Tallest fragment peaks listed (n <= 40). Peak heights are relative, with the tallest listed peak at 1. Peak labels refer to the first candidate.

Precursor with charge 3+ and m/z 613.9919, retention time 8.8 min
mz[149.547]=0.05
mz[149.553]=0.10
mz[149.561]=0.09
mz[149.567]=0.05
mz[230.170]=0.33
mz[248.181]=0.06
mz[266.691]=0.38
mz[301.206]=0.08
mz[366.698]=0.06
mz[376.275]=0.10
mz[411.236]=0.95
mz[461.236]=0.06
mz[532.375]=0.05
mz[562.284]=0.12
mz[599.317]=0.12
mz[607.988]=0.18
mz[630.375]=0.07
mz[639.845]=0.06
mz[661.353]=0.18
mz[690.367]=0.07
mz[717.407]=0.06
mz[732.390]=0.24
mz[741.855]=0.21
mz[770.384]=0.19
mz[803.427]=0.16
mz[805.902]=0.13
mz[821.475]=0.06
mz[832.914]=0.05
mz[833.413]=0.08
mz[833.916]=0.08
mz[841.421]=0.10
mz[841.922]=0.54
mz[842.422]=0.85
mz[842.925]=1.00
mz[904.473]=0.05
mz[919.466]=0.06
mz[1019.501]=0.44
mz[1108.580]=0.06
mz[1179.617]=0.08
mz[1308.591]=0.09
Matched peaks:
mz,ion
411.24,y5(2+)
1019.50,b8
266.69,y2(2+)
230.17,whole tag
732.39,b5
770.38,y12(2+)
661.35,b4
607.99,precursor-H2O(3+)
803.43,b6
562.28,b3
376.28,y1
1308.59,b11
301.21,b1
1179.62,y9
690.37,y11(2+)
630.38,y3-NH3
919.47,y6-NH3
461.24,b2
1108.58,y8
717.41,y4-NH3
639.85,y10(2+)
532.38,y2
904.47,b7
Peptide call: (tmt)-AC(cam)TVAATDSSDRK(tmt) (99%)
Modifications: a TMT 6/10/11-plex tag on the N-terminus, carbamidomethylation on C2 and a TMT 6/10/11-plex tag on K13
Formula: C69[13C]8H132N20[15N]2O27S
Calculated monoisotopic mass: 1838.9562 Da
Precursor error: -1.3 ppm
Explained intensity: 53%
Precursor neutral mass: 1838.954 Da
Order not shown by the fragments: S9-D11

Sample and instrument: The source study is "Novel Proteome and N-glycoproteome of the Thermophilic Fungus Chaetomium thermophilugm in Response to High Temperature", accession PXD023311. Sample from Thermochaetoides thermophila. Conditions of this sample: strain: CGMCC 3.17990; material: mycelium; medium: CCM medium; time: 3 days growth; temperature: 30, 50 and 55 °C mixed in one TMT set; fraction: 14. Proteins were proteolysed with trypsin. Spectra were recorded on Q Exactive Plus using HCD fragmentation.